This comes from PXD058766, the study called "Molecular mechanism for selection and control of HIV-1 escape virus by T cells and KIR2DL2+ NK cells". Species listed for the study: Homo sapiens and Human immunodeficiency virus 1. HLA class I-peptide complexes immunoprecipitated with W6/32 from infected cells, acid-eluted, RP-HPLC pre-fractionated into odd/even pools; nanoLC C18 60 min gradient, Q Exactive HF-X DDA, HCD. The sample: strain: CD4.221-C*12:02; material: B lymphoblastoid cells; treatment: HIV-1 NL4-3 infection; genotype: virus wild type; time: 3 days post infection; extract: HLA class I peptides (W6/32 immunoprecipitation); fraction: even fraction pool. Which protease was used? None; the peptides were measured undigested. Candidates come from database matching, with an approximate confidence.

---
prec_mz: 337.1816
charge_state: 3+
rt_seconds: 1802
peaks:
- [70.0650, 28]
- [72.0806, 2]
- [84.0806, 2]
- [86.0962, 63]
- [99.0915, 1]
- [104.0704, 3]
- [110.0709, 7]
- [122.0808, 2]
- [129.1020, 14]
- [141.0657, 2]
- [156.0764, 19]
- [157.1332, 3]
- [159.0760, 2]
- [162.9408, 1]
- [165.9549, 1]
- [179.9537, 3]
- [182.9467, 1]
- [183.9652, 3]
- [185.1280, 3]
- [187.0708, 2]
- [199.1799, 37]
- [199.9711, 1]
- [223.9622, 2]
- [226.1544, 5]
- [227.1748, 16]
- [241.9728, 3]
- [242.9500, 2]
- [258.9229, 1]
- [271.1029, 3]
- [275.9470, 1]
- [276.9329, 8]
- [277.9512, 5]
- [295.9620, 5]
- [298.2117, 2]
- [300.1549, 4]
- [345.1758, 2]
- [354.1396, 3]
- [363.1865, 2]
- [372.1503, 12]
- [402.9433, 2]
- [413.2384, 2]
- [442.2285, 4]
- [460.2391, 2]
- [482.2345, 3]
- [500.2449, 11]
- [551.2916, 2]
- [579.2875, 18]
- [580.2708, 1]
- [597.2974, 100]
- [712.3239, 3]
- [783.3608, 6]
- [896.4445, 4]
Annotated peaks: 156.0764 y1, 271.1029 y2, 372.1503 y3, 500.2449 y4, 597.2974 y5, 712.3239 y6, 783.3608 y7, 896.4445 y8, 227.1748 b2, 298.2117 b3, 413.2384 b4, 354.1396 y3-H2O, 482.2345 y4-H2O, 579.2875 y5-H2O, 580.2708 y5-NH3, 199.1799 a2, 157.1332 int(IA-CO), 159.0760 int(AD-CO), 185.1280 int(IA), 187.0708 int(AD), 226.1544 int(PK), 300.1549 int(IAD), 345.1758 int(KTD), 442.2285 int(DPKT), 70.0650 imm. P, 84.0806 imm. K-NH3, 86.0962 imm. L/I, 110.0709 imm. H
Hits:
* IIADPKTDH	0.99
Modified residues: none
Calculated mass: 1008.5240 Da
Error: -1.0 ppm
Share of listed intensity explained: 84%
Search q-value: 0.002
Protein match: RNA transcription, translation and transport factor protein (RTRAF, Q9Y224)
Position in protein: 229-237
Taxon: Homo sapiens
Measured neutral mass: 1008.523 Da
Order taken from the database: none